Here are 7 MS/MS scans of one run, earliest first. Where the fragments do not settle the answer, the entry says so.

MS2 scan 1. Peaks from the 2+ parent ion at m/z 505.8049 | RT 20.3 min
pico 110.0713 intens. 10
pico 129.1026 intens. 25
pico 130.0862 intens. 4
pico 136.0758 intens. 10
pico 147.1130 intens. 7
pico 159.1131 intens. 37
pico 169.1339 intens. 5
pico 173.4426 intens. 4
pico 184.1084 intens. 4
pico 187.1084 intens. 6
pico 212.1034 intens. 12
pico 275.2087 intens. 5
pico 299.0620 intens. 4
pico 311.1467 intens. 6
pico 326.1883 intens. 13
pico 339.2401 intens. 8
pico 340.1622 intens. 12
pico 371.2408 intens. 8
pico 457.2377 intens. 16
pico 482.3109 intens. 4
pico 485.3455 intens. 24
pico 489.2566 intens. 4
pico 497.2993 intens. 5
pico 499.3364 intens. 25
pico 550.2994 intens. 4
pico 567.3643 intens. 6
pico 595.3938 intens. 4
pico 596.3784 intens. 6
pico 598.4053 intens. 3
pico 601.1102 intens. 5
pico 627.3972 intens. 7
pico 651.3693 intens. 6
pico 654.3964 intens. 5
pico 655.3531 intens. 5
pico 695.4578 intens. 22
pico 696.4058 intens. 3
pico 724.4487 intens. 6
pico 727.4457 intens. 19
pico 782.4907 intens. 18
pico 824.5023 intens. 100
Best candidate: SVPNQPLKK (0.95)
Theoretical neutral mass: 1009.5920 Da
Peak identities: 129.1026 -> y1-H2O, 130.0862 -> y1-NH3, 147.1130 -> y1, 159.1131 -> a2, 184.1084 -> internal-PN-CO, 187.1084 -> b2, 212.1034 -> internal-PN, 275.2087 -> y2, 339.2401 -> internal-PLK, 340.1622 -> internal-PNQ, 485.3455 -> y4, 550.2994 -> internal-PNQPL, 596.3784 -> y5-NH3, 727.4457 -> y6, 824.5023 -> y7
Probable second peptide in the scan: QTSPVPVRK (2+), giving 499.3364 -> y4, 598.4053 -> y5, 695.4578 -> y6, 782.4907 -> y7

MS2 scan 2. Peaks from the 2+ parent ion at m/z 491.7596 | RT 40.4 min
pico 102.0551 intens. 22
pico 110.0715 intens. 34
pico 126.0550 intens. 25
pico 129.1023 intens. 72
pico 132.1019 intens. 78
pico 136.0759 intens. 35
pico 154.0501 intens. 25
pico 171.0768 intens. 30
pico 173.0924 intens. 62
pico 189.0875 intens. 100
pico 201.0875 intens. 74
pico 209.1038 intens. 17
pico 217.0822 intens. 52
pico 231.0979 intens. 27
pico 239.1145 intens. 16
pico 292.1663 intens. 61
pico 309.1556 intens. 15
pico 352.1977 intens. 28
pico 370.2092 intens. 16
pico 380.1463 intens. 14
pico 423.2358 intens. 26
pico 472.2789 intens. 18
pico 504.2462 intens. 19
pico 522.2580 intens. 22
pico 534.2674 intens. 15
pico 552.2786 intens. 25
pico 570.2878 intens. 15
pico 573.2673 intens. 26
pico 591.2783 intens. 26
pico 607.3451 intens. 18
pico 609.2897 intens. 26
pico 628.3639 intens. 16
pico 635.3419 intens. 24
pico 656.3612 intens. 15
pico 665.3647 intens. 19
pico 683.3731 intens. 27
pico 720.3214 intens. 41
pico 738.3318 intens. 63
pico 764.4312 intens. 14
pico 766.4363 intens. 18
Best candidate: SEYKTEII (0.85)
Theoretical neutral mass: 981.5019 Da
Peak identities: 102.0551 -> Imm-E, 132.1019 -> y1, 136.0759 -> Imm-Y, 189.0875 -> a2, 217.0822 -> b2, 380.1463 -> b3, 472.2789 -> internal-KTEI, 522.2580 -> internal-EYKT, 591.2783 -> b5-H2O, 609.2897 -> b5, 720.3214 -> b6-H2O, 738.3318 -> b6, 766.4363 -> y6

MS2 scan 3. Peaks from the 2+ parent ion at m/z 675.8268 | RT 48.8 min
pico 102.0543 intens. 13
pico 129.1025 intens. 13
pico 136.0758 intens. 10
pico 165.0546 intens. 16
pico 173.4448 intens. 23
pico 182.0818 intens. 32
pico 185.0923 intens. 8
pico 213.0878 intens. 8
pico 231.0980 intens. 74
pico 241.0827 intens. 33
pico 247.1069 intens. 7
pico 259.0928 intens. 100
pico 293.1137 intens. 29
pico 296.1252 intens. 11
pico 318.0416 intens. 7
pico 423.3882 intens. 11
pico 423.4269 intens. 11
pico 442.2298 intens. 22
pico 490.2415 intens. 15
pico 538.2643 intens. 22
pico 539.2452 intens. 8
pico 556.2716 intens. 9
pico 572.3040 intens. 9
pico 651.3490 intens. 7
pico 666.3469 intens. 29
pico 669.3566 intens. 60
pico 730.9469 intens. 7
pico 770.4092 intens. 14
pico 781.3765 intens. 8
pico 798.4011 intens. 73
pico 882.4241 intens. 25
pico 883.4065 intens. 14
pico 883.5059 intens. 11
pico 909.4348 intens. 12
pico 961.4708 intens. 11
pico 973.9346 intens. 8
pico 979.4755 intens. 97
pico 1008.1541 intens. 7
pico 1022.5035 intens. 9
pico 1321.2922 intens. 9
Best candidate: EELPSEKNLEY (0.99)
Theoretical neutral mass: 1349.6351 Da
Peak identities: 102.0543 -> a1, 136.0758 -> Imm-Y, 182.0818 -> y1, 185.0923 -> internal-PS, 231.0980 -> a2, 241.0827 -> b2-H2O, 259.0928 -> b2, 293.1137 -> y2-H2O, 442.2298 -> internal-PSEK, 490.2415 -> y8++, 556.2716 -> internal-PSEKN, 666.3469 -> y5, 669.3566 -> internal-PSEKNL, 882.4241 -> y7, 909.4348 -> b8-H2O, 961.4708 -> y8-H2O, 979.4755 -> y8

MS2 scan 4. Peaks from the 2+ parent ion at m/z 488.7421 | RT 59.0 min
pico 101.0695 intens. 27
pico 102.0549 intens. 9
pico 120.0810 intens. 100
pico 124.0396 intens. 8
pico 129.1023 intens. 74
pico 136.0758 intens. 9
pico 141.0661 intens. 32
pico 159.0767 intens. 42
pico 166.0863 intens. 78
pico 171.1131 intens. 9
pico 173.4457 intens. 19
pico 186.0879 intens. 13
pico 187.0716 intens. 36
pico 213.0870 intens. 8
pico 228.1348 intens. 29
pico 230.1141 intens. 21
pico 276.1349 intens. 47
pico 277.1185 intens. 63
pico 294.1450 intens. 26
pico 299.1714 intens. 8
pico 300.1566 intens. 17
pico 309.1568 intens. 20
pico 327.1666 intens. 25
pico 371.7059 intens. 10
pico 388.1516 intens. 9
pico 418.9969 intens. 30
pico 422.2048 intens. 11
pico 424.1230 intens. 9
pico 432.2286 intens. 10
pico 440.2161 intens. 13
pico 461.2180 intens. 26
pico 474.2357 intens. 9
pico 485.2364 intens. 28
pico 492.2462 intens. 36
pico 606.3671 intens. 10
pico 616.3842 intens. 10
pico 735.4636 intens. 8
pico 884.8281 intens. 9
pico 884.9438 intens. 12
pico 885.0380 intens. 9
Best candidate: GELNAPTQF (0.90)
Theoretical neutral mass: 975.4662 Da
Peak identities: 101.0695 -> Imm-Q, 102.0549 -> Imm-E, 120.0810 -> Imm-F, 159.0767 -> a2, 166.0863 -> y1, 186.0879 -> internal-NA, 187.0716 -> b2, 228.1348 -> internal-LN, 230.1141 -> internal-TQ, 276.1349 -> y2-H2O, 277.1185 -> y2-NH3, 294.1450 -> y2, 299.1714 -> internal-LNA, 300.1566 -> b3, 309.1568 -> internal-PTQ-H2O, 327.1666 -> internal-PTQ, 474.2357 -> y4-H2O, 485.2364 -> b5, 492.2462 -> y4

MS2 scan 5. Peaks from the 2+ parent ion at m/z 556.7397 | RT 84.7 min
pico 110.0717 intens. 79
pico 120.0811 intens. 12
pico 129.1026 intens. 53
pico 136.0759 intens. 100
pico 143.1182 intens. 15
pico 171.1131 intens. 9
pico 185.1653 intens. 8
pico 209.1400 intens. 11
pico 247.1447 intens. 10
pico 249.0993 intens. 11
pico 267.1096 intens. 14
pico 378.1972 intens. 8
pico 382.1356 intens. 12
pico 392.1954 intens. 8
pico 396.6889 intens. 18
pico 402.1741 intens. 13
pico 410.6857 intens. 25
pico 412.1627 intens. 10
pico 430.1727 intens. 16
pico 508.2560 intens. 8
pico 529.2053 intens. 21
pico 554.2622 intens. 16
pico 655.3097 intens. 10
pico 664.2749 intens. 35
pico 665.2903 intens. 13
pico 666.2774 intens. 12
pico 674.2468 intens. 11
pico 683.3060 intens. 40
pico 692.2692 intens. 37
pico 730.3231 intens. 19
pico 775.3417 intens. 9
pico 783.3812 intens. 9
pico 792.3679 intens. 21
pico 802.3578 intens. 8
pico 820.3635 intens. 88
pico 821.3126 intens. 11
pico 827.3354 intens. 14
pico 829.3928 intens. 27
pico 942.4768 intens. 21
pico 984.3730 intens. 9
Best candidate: none found

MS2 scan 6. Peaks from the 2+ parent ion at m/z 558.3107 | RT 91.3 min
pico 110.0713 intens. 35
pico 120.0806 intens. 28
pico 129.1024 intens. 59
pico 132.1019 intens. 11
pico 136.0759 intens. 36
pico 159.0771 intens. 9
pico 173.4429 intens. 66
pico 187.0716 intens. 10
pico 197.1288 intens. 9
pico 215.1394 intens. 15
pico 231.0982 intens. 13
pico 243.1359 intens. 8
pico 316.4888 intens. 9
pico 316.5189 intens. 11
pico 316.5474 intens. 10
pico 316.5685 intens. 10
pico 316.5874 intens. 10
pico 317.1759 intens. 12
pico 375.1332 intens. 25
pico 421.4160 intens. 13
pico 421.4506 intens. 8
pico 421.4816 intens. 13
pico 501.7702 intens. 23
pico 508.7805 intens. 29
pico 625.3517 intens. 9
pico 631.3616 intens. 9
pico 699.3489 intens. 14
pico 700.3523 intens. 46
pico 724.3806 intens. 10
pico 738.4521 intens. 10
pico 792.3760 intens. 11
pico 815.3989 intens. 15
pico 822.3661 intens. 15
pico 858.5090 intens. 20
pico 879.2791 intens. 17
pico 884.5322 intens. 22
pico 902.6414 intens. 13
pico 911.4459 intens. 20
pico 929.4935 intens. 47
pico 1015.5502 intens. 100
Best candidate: not identified

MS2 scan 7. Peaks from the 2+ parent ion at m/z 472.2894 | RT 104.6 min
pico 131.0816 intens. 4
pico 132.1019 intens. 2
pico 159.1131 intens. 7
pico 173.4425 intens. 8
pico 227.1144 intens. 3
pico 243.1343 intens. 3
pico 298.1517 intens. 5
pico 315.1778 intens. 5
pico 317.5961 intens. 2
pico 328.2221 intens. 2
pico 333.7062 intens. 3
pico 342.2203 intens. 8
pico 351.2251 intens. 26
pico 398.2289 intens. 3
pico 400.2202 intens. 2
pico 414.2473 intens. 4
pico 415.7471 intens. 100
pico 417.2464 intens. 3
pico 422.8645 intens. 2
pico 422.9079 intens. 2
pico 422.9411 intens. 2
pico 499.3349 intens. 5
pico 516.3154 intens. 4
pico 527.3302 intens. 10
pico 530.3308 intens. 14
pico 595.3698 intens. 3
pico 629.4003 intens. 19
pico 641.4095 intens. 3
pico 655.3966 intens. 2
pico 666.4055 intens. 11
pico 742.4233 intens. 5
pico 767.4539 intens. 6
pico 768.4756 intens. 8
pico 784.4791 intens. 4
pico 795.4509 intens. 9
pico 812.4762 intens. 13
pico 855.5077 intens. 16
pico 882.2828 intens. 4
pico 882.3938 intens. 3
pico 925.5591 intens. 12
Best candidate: ASRVIREL (0.95)
Theoretical neutral mass: 942.5611 Da
Peak identities: 131.0816 -> a2, 132.1019 -> y1, 243.1343 -> y2-H2O, 298.1517 -> b3-NH3, 315.1778 -> b3, 333.7062 -> b6-NH3++, 342.2203 -> b6++, 398.2289 -> b7-NH3++, 400.2202 -> y3-NH3, 414.2473 -> b4, 417.2464 -> y3, 499.3349 -> a5, 527.3302 -> b5, 530.3308 -> y4, 629.4003 -> y5, 666.4055 -> b6-NH3, 768.4756 -> y6-NH3, 784.4791 -> a7, 795.4509 -> b7-NH3, 812.4762 -> b7, 855.5077 -> y7-NH3

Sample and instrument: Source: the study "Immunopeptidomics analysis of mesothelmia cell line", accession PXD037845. Biological source: Homo sapiens. The peptides were analyzed without enzymatic digestion. Instrument | Orbitrap Fusion.